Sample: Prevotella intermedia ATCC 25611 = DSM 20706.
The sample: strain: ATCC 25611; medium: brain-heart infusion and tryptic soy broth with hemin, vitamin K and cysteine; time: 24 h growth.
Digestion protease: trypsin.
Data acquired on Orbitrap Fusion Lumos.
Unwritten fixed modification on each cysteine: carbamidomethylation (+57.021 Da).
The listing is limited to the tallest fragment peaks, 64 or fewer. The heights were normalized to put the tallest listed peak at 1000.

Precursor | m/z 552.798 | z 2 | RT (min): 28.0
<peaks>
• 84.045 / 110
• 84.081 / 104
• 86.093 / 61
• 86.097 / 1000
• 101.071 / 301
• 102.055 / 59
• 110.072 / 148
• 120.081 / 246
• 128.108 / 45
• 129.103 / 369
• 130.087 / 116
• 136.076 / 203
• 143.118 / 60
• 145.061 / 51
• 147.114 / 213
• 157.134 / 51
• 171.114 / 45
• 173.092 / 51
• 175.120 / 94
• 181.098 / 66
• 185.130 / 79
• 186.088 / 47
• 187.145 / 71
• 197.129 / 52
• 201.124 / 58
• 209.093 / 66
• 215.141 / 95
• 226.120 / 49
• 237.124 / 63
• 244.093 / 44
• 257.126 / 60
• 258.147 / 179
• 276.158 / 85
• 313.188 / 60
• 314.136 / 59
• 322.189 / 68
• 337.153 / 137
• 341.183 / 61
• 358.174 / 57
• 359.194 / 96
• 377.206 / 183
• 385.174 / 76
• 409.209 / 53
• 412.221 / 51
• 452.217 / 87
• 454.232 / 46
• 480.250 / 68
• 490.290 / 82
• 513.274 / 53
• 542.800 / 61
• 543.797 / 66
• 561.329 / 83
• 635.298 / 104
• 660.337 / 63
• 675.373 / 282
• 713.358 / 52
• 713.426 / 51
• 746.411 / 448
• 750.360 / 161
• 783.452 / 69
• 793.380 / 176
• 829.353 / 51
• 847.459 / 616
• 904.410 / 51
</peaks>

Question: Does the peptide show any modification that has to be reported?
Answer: No, nothing to report.

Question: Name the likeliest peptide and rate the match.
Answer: SGLTANALTEK (high)

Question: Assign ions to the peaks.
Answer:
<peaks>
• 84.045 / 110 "imm(E-18)"
• 84.081 / 104 "imm(K-17)"
• 86.093 / 61 "?"
• 86.097 / 1000 "imm(L/I)"
• 101.071 / 301 "?"
• 102.055 / 59 "imm(E)"
• 110.072 / 148 "?"
• 120.081 / 246 "?"
• 128.108 / 45 "?"
• 129.103 / 369 "y1-18"
• 130.087 / 116 "y1-17"
• 136.076 / 203 "?"
• 143.118 / 60 "internal-GL-28"
• 145.061 / 51 "b2"
• 147.114 / 213 "y1"
• 157.134 / 51 "internal-AL-28"
• 171.114 / 45 "internal-GL"
• 173.092 / 51 "internal-TA"
• 175.120 / 94 "?"
• 181.098 / 66 "?"
• 185.130 / 79 "internal-AL"
• 186.088 / 47 "internal-AN"
• 187.145 / 71 "internal-LT-28"
• 197.129 / 52 "internal-LT-18"
• 201.124 / 58 "?"
• 209.093 / 66 "?"
• 215.141 / 95 "internal-LT"
• 226.120 / 49 "?"
• 237.124 / 63 "?"
• 244.093 / 44 "?"
• 257.126 / 60 "internal-ANA"
• 258.147 / 179 "b3"
• 276.158 / 85 "y2"
• 313.188 / 60 "?"
• 314.136 / 59 "?"
• 322.189 / 68 "?"
• 337.153 / 137 "?"
• 341.183 / 61 "b4-18"
• 358.174 / 57 "internal-TANA"
• 359.194 / 96 "b4"
• 377.206 / 183 "y3"
• 385.174 / 76 "?"
• 409.209 / 53 "?"
• 412.221 / 51 "b5-18"
• 452.217 / 87 "?"
• 454.232 / 46 "?"
• 480.250 / 68 "?"
• 490.290 / 82 "y4"
• 513.274 / 53 "?"
• 542.800 / 61 "?"
• 543.797 / 66 "p-18^2+"
• 561.329 / 83 "y5"
• 635.298 / 104 "?"
• 660.337 / 63 "?"
• 675.373 / 282 "y6"
• 713.358 / 52 "?"
• 713.426 / 51 "?"
• 746.411 / 448 "y7"
• 750.360 / 161 "?"
• 783.452 / 69 "?"
• 793.380 / 176 "?"
• 829.353 / 51 "?"
• 847.459 / 616 "y8"
• 904.410 / 51 "?"
</peaks>

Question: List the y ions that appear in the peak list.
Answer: y1, y2, y3, y4, y5, y6, y7 and y8.